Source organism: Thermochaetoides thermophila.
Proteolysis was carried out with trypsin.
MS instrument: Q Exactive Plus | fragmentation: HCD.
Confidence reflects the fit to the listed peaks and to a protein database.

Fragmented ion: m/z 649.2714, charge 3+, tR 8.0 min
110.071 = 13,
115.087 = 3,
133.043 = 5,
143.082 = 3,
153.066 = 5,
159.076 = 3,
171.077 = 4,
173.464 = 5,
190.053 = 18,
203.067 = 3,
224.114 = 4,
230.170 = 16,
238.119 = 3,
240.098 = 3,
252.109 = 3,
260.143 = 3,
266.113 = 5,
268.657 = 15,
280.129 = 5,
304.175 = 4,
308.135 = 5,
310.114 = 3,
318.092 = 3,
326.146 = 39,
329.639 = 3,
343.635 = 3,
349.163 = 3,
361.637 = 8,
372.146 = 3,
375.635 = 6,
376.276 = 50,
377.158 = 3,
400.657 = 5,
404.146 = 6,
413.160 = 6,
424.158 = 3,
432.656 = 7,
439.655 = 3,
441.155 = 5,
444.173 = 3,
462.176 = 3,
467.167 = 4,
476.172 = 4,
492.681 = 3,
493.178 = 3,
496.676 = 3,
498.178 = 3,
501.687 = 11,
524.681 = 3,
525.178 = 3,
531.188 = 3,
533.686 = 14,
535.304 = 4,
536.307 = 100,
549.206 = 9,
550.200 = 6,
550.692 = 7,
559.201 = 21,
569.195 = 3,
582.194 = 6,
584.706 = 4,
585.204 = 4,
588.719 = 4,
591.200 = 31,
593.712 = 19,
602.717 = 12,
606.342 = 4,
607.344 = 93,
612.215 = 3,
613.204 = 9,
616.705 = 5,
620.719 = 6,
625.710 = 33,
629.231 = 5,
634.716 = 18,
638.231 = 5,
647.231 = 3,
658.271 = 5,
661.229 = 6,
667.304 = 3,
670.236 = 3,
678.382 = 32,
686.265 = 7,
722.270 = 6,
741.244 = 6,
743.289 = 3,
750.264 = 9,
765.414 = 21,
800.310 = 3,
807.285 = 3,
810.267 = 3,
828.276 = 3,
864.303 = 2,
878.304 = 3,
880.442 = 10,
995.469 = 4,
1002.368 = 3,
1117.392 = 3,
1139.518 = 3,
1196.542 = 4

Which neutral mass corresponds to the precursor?
1944.792 Da. Working: subtract the proton mass 1.00728 from the m/z, then multiply by 3.

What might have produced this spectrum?
[Acetyl]-M[Oxidation]NHGDHGGSDDSAAC[Carbamidomethyl]K[TMT6plex]
Chance of being right: 99%
Next best: none

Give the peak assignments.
{"y1 +K[TMT6plex]": 376.28, "y2 +C[Carbamidomethyl]": 536.31, "y2 2+": 268.66, "y3 +A": 607.34, "y3 2+": 304.18, "y4 +A": 678.38, "y5 +S": 765.41, "y6 +D": 880.44, "y7 +D": 995.47, "y9 +GS": 1139.52, "y10 +G": 1196.54, "y11 2+ +H": 667.30, "b1 +[Acetyl]-M[Oxidation]": 190.05, "b3 +NH": 441.16, "b4 +G": 498.18, "b5 +D": 613.20, "b6 +H": 750.26, "b6 2+": 375.64, "b7 +G": 807.29, "b7 2+": 404.15, "b8 +G": 864.30, "b8 2+": 432.66, "b9 2+ +S": 476.17, "b10 2+ +D": 533.69, "b11 2+ +D": 591.20, "b12 2+ +S": 634.72, "b13 2+ +A": 670.24, "y2-NH3 2+": 260.14, "b2-CH4SO": 240.10, "b3-CH4SO": 377.16, "b5-CH4SO": 549.21, "b6-CH4SO": 686.27, "b7-CH4SO": 743.29, "b8-CH4SO": 800.31, "b9-H2O 2+": 467.17, "b10-CH4SO": 1002.37, "b10-H2O 2+": 524.68, "b10-NH3 2+": 525.18, "b11-CH4SO": 1117.39, "b11-H2O 2+": 582.19, "b12-H2O 2+": 625.71, "b13-H2O 2+": 661.23, "a3": 413.16, "a6": 722.27, "internal-AA-CO": 115.09, "internal-AA": 143.08, "internal-SA": 159.08, "internal-SD": 203.07, "internal-NH-CO": 224.11, "internal-NH": 252.11, "internal-HGD": 310.11, "internal-SDD": 318.09, "internal-NHGD": 424.16, "Imm-H": 110.07, "Imm-C(cam)": 133.04, "cleaved tag": 230.17}

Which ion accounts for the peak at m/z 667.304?
Peak at m/z 667.304, assigned y11 2+: the last 11 residues (HGGSDDSAACK), charge 2+.